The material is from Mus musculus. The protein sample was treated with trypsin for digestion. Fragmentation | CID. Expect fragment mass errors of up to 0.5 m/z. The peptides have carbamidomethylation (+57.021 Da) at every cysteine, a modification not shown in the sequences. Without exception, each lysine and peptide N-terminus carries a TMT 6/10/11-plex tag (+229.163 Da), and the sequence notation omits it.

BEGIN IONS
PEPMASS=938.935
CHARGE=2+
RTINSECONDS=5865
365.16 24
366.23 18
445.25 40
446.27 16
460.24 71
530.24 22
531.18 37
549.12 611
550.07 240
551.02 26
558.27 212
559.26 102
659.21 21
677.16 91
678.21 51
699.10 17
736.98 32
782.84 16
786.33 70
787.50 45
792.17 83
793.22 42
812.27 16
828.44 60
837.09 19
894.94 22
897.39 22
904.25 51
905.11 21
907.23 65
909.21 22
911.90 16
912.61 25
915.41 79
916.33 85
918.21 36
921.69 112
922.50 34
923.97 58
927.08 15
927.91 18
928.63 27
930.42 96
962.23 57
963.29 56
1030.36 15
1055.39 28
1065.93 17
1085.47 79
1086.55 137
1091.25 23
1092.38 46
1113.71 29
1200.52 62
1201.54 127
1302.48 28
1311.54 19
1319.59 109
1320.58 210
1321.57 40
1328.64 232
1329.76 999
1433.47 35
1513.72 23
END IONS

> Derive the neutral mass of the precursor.
1875.855 Da, i.e. (m/z − 1.00728) × 2.

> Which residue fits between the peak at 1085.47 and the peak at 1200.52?
gap=115.05; residue=aspartate (D); residue mass=115.03

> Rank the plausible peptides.
1) SQLPMEGLDQPSCDA, very strong, 99%

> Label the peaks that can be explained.
365.16 [y3]; 549.12 [y5]; 677.16 [y6]; 792.17 [y7]; 962.23 [y9]; 1091.25 [y10]; 1319.59 [y12]; 445.25 [b2]; 558.27 [b3]; 786.33 [b5]; 915.41 [b6]; 1085.47 [b8]; 1200.52 [b9]; 1328.64 [b10]; 531.18 [y5-H2O]; 659.21 [y6-H2O]; 1302.48 [y12-NH3]; 897.39 [b6-H2O]; 1311.54 [b10-NH3]; 530.24 [a3]; 446.27 [b2 isotope]; 550.07 [y5 isotope]; 559.26 [b3 isotope]; 678.21 [y6 isotope]; 787.50 [b5 isotope]; 793.22 [y7 isotope]